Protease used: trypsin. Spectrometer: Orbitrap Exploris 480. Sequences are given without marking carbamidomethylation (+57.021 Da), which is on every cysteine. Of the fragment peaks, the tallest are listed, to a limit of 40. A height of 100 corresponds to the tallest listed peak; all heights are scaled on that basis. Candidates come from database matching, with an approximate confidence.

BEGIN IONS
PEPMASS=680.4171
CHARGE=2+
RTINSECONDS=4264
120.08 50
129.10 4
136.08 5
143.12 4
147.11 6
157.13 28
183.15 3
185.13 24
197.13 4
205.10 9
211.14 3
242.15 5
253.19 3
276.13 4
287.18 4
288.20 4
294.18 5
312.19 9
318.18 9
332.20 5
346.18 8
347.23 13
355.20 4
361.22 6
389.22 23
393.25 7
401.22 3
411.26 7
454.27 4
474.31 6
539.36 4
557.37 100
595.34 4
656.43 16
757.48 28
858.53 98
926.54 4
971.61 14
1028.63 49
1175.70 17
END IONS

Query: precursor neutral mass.
Subtract 1.00728 from the m/z and multiply the result by 2: 1358.820 Da.

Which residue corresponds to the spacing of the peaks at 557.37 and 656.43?
The spacing of 99.06 matches valine (V), whose residue mass is 99.07.

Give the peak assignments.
[(147.11, "y1 +K"), (347.23, "y3 +TV"), (557.37, "y5 +PI"), (656.43, "y6 +V"), (757.48, "y7 +T"), (858.53, "y8 +T"), (971.61, "y9 +I"), (1028.63, "y10 +G"), (1175.70, "y11 +F"), (185.13, "b2 +AL"), (332.20, "b3 +F"), (389.22, "b4 +G"), (129.10, "y1-H2O"), (539.36, "y5-H2O"), (157.13, "a2"), (361.22, "a4"), (183.15, "internal PI-CO"), (197.13, "internal VP"), (205.10, "internal FG"), (211.14, "internal PI"), (294.18, "internal PIT-H2O"), (312.19, "internal PIT"), (318.18, "internal LFG"), (411.26, "internal TVPI"), (120.08, "imm F")]

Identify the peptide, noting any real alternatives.
ALFGITTVPITVK
Confidence: very strong

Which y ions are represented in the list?
y1, y3, y5, y6, y7, y8, y9, y10 and y11.

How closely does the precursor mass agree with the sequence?
Expected m/z 680.4159; deviation +1.7 ppm.